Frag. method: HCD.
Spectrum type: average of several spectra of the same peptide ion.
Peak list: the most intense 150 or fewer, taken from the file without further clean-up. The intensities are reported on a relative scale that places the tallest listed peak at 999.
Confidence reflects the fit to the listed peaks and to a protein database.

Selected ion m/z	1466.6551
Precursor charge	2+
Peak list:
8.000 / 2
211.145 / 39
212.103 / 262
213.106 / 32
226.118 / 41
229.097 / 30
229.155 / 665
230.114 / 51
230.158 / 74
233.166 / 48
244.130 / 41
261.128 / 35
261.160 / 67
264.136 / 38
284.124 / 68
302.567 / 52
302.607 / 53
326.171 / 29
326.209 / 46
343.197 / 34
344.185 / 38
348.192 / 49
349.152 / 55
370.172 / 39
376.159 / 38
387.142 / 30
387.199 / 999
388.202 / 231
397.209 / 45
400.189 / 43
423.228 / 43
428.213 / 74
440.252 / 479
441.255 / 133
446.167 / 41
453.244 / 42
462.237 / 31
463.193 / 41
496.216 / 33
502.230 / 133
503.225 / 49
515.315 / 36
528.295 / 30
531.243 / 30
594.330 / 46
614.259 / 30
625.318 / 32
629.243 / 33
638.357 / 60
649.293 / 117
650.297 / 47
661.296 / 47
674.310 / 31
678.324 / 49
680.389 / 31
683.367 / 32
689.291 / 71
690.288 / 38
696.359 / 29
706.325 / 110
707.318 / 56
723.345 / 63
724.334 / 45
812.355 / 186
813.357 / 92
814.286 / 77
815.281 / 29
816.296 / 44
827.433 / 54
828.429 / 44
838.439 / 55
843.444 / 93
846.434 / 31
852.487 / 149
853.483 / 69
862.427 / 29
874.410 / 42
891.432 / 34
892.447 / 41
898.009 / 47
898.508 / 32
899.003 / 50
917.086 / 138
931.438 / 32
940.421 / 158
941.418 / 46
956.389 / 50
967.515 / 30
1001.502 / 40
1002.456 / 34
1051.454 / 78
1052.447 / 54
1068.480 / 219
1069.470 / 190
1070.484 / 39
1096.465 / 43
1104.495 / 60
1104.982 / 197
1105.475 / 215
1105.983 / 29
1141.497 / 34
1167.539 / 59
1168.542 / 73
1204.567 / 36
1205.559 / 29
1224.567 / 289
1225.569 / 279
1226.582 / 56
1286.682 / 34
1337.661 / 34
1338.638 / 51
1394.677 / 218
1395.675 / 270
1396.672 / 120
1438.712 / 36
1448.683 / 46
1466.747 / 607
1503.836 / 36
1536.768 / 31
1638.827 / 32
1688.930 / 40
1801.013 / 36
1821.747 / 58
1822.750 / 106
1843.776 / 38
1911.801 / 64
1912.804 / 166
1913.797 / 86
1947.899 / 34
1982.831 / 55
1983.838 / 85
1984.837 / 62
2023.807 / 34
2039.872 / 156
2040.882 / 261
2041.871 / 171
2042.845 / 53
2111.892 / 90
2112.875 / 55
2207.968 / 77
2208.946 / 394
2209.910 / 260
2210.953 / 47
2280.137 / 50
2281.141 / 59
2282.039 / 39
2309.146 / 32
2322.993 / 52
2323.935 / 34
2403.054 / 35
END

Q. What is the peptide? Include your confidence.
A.
1. LFSFNNPAGACPTCDGLGVQQYFDPDR 0.99

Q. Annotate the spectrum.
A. 226.12 = int. PAG, 233.17 = a2, 261.16 = b2, 348.19 = b3, 349.15 = int. SFN, 370.17 = y3-NH3, 376.16 = int. FNN, 387.20 = y3, 388.20 = y3 13C, 463.19 = int. SFNN, 496.22 = int. FSFN, 502.23 = y4, 503.23 = y4 13C, 649.29 = y5, 650.30 = y5 13C, 706.33 = b6-NH3, 707.32 = b6-NH3 13C, 723.35 = b6, 812.36 = y6, 813.36 = y6 13C, 874.41 = b8-NH3, 891.43 = b8, 931.44 = b9-NH3, 940.42 = y7, 941.42 = y7 13C, 1001.50 = b10-H2O, 1002.46 = b10-NH3, 1051.45 = y8-NH3, 1052.45 = y8-NH3 13C, 1068.48 = y8, 1069.47 = y8 13C, 1070.48 = y8 13C2, 1096.47 = y21-H2O 2+, 1104.50 = b11-H2O, 1167.54 = y9, 1168.54 = y9 13C, 1224.57 = y10, 1225.57 = y10 13C, 1226.58 = y10 13C2, 1337.66 = y11, 1394.68 = y12, 1395.68 = y12 13C, 1396.67 = y12 13C2